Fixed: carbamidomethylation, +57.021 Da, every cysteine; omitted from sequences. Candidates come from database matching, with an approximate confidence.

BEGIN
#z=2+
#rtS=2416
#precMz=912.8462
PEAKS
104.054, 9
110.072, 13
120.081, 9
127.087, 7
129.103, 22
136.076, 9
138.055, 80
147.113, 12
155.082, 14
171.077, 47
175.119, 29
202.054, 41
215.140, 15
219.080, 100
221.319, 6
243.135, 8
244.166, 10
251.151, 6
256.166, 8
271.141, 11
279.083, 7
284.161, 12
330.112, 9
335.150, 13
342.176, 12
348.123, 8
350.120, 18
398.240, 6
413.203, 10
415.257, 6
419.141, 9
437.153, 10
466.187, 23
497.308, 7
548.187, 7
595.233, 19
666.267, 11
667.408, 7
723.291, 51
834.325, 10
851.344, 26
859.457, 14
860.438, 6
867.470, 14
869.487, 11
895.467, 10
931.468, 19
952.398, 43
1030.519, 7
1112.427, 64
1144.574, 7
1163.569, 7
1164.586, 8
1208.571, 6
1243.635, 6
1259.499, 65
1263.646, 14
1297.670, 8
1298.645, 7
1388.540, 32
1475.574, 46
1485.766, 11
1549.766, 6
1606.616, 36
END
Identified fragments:
104.054 → imm. M
120.081 → imm. F
155.082 → b2-CH4SO
175.119 → y1
219.080 → b2
279.083 → M[Oxidation]M internal
330.112 → MSE-H2O internal
335.150 → y2
348.123 → MSE internal
350.120 → b3
419.141 → b4-H2O
437.153 → b4
466.187 → y3
548.187 → b5-H2O
595.233 → y4
666.267 → y5
723.291 → y6
834.325 → y7-NH3
851.344 → y7
952.398 → y8
1112.427 → y9
1259.499 → y10
1388.540 → y11
1475.574 → y12
1606.616 → y13
Top hit: AM[Oxidation]MSEFCTQGAEMCR - 99%
Modified residues: oxidation on M2
Chemical formula: C70H113N21O26S5
Monoisotopic mass: 1823.6769 Da
Explained intensity: 56%
Backbone bonds with an ion: 13 of 14
Neutral mass: 1823.678 Da
Residues whose order the peaks leave open: A1-M2

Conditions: The sample is from Homo sapiens. Recorded for this sample: material: liver tissue; method: LC-MS/MS, Q Exactive HF. Protein cleavage by trypsin. Acquired with HCD fragmentation.